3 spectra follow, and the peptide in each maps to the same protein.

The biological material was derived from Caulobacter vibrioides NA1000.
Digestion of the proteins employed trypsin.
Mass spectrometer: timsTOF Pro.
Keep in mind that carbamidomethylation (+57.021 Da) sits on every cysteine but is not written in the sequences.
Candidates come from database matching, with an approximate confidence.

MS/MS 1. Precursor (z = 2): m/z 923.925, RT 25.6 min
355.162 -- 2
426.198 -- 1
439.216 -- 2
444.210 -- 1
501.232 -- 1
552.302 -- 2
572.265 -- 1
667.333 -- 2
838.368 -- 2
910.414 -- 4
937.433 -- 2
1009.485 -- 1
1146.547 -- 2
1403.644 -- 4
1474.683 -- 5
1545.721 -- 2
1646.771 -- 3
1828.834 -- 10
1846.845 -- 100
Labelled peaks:
m/z 355.162: b_4-H2O
m/z 426.198: b_5-H2O
m/z 439.216: y_3
m/z 444.210: b_5
m/z 501.232: b_6
m/z 552.302: y_4
m/z 572.265: b_7
m/z 667.333: y_5
m/z 838.368: b_9
m/z 910.414: y_8
m/z 937.433: b_10
m/z 1009.485: y_9
m/z 1146.547: y_10
m/z 1403.644: y_13
m/z 1474.683: y_14
m/z 1545.721: y_15
m/z 1646.771: y_16
m/z 1846.845: p
Candidate: EATAAGAEHVGADDLYEK 0.99

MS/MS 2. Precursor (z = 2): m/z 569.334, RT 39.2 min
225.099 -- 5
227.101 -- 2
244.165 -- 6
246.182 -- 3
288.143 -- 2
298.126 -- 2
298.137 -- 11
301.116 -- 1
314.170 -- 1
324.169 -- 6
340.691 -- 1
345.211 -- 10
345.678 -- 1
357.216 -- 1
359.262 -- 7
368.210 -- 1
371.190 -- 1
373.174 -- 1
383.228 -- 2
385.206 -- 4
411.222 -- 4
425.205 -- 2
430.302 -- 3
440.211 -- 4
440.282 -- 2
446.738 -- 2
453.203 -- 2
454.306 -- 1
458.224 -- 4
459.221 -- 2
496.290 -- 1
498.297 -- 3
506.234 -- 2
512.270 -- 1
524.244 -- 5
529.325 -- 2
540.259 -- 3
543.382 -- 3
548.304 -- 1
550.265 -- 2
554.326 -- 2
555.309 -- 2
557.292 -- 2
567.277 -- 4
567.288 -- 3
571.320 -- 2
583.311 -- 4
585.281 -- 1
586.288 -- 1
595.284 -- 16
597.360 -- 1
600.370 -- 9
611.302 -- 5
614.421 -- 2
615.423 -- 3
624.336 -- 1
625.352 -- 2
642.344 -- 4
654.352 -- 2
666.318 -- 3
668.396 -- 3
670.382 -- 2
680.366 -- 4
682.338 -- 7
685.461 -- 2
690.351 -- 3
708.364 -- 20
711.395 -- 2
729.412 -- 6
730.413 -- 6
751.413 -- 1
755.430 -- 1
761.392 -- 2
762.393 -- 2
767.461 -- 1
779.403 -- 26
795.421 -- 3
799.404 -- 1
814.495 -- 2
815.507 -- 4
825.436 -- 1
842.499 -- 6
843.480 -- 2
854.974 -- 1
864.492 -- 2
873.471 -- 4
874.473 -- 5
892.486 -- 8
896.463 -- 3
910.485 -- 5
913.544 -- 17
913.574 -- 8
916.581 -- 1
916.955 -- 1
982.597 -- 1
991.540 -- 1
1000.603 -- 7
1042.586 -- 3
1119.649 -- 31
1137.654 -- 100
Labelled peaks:
m/z 225.099: b_2
m/z 246.182: y_2
m/z 324.169: b_3
m/z 345.678: b_7-H2O^2
m/z 359.262: y_3
m/z 371.190: internal-VEAA
m/z 385.206: internal-EAAI
m/z 430.302: y_4
m/z 453.203: b_4
m/z 496.290: b_10^2
m/z 506.234: b_5-H2O
m/z 524.244: b_5
m/z 543.382: y_5
m/z 567.288: a_6
m/z 595.284: b_6
m/z 614.421: y_6
m/z 680.366: a_7
m/z 685.461: y_7
m/z 690.351: b_7-H2O
m/z 708.364: b_7
m/z 751.413: a_8
m/z 761.392: b_8-H2O
m/z 779.403: b_8
m/z 814.495: y_8
m/z 864.492: a_9
m/z 874.473: b_9-H2O
m/z 892.486: b_9
m/z 913.574: y_9
m/z 982.597: y_10-H2O
m/z 991.540: b_10
m/z 1000.603: y_10
m/z 1137.654: p
Candidate: HSVEAAIALVK 0.99

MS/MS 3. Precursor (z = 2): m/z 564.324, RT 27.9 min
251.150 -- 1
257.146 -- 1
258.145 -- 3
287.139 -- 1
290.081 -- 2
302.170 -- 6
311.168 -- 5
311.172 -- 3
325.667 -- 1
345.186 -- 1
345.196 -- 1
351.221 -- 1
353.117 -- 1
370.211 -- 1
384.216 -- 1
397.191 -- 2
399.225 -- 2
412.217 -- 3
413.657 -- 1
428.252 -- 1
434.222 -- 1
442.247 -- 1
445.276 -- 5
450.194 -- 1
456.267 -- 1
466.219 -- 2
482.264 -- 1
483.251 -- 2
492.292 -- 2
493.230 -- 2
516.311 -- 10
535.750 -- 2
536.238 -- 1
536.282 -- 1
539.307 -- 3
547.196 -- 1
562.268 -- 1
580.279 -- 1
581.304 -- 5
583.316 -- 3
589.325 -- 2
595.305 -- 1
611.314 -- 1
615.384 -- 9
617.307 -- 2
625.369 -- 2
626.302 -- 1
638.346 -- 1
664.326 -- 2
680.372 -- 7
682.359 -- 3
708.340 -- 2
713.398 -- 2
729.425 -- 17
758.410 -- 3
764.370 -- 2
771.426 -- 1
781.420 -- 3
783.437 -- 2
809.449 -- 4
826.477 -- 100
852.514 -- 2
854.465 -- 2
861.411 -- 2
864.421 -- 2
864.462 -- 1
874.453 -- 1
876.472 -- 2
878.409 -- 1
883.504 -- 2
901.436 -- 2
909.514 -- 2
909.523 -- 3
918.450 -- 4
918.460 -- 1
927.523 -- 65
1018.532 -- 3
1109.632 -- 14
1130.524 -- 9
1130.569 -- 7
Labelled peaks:
m/z 302.170: b_3
m/z 311.172: internal-PNV
m/z 370.211: internal-VAQA
m/z 399.225: b_4
m/z 412.217: internal-VTPN
m/z 428.252: y_4-NH3
m/z 445.276: y_4
m/z 516.311: y_5
m/z 581.304: internal-PNVAQA
m/z 595.305: b_6-NH3
m/z 615.384: y_6
m/z 729.425: y_7
m/z 809.449: y_8-NH3
m/z 826.477: y_8
m/z 864.462: b_9-H2O
m/z 909.514: y_9-H2O
m/z 927.523: y_9
Candidate: TVTPNVAQAVK 0.99

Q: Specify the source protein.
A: Large ribosomal subunit protein uL1 (rplA, B8H0P3).

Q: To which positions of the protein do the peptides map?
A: HSVEAAIALVK (19-29), EATAAGAEHVGADDLYEK (84-101), TVTPNVAQAVK (142-152).

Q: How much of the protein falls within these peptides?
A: The peptides include 40 of the 229 residues of the protein (17%).